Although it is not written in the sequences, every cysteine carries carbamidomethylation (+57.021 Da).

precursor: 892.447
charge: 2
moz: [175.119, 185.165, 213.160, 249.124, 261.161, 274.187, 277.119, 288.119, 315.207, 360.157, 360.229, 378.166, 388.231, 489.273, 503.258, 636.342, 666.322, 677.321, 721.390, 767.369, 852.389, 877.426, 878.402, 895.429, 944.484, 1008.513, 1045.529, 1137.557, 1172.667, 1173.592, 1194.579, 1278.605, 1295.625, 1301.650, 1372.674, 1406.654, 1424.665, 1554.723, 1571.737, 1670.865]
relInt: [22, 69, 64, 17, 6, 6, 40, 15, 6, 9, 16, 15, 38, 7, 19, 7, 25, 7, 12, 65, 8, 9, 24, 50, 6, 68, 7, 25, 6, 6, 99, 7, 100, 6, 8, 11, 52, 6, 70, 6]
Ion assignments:
- 175.119: y1
- 185.165: a2
- 213.160: b2
- 249.124: internal FE-CO
- 261.161: internal IF
- 274.187: y2
- 277.119: internal FE
- 288.119: internal ETG
- 360.157: internal FET-H2O
- 360.229: b3
- 378.166: internal FET
- 388.231: y3
- 489.273: b4
- 503.258: y4
- 666.322: y5
- 767.369: y6
- 877.426: y7-H2O
- 878.402: y7-NH3
- 895.429: y7
- 1008.513: y8
- 1137.557: y9
- 1194.579: y10
- 1278.605: y11-NH3
- 1295.625: y11
- 1406.654: y12-H2O
- 1424.665: y12
- 1554.723: y13-NH3
- 1571.737: y13
Top hit: VIFETGELQTYDNVR (99%)
Chemical formula: C79H122N20O27
Monoisotopic mass: 1782.8788 Da
Intensity explained: 92%
Bonds covered: 13 of 14
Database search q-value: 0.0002
Source protein: Deoxyribose-phosphate aldolase (deoC, A0ABY3YZE3)
Protein positions: 202-216
Protein's organism: Streptomyces rimosus
Measured neutral mass: 1782.879 Da
Order not shown by the fragments: V1-I2

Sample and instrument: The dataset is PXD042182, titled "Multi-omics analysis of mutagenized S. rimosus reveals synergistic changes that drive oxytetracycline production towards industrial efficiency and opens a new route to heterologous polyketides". The sample comes from Streptomyces rimosus subsp. rimosus. Recorded for this sample: material: cells. The protease here was trypsin. MS/MS acquired on Q Exactive HF. Multiply charged fragments may be listed at their singly charged m/z, since the data were charge-deconvoluted.